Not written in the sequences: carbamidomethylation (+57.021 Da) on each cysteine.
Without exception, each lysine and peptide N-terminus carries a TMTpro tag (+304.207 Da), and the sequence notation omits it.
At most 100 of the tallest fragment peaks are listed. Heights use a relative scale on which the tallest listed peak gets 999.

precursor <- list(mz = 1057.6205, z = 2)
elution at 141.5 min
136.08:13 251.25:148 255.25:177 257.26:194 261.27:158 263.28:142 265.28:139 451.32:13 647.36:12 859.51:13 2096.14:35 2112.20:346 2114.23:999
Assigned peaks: 136.08 immonium Y; 451.32 y1; 647.36 b3; 859.51 b5; 2114.23 precursor
Candidate peptides:
* QDVVILDSVNYIK	90%
Elemental formula: C84[13C]14H162N18[15N]4O28
Theoretical neutral mass: 2113.2280 Da
Precursor mass error: -0.7 ppm
Explained intensity: 44%
Bonds covered: 3 of 12
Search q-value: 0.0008
Precursor neutral mass: 2113.226 Da
Residues whose order the peaks leave open: Q1-V3, V4-I5, L6-I12

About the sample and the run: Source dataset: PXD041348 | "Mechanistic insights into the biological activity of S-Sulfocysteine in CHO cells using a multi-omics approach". The sample was prepared from Cricetulus griseus. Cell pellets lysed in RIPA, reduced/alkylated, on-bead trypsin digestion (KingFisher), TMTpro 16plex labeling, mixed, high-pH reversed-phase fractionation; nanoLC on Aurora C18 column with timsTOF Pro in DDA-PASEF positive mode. Conditions of this sample: run type: fraction series; strain: CHO-K1 GS; material: cells; extract: tryptic peptides, high pH reversed-phase fraction; fraction: fraction 3. Proteins were cut into peptides with trypsin. Instrument used: timsTOF Pro.